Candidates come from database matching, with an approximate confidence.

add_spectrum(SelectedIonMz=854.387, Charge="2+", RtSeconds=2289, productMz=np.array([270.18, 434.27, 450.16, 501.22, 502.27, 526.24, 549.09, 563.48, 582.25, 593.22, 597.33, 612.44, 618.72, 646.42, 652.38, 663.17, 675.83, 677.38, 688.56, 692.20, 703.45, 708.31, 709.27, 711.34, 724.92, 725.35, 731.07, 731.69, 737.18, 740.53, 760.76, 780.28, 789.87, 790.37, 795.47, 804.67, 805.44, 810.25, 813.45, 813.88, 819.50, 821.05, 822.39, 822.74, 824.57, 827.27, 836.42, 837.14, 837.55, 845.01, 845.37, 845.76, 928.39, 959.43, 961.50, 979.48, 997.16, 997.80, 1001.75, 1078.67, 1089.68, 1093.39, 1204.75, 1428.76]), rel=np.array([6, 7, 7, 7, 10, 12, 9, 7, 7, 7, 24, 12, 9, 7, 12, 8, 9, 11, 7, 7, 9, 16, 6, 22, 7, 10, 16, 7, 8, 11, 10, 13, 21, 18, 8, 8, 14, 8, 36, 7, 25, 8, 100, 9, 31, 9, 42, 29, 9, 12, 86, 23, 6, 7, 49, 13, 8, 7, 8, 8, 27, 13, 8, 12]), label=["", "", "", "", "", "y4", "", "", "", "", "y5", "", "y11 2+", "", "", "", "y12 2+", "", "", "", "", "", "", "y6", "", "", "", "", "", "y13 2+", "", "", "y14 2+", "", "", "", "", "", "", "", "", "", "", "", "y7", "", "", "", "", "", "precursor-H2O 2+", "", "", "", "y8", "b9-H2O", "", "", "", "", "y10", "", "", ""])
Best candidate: EVENM(+15.99)GAHLNAYTSR
Probability: 99%
Mods: oxidation on M5; Molecular formula: C70H110N22O26S; Matched intensity: 32%; Bonds covered: 10 of 14; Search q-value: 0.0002; Protein: Mitochondrial-processing peptidase subunit beta (AB1Y20_022992, A0AB34JEX8); Precursor neutral mass: 1706.759 Da

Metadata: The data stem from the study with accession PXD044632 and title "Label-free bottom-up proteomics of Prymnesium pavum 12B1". Species of origin: Prymnesium parvum. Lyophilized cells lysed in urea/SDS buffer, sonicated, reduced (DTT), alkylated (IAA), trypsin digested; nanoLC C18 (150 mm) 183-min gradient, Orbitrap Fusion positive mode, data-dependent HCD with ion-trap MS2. Recorded for this sample: strain: 12B1; material: lyophilized cell pellet; extract: tryptic peptides (urea/SDS lysate). The protein sample was treated with trypsin for digestion. These are CID spectra acquired on Orbitrap Fusion. MS2 resolution: low (0.5 m/z tolerance).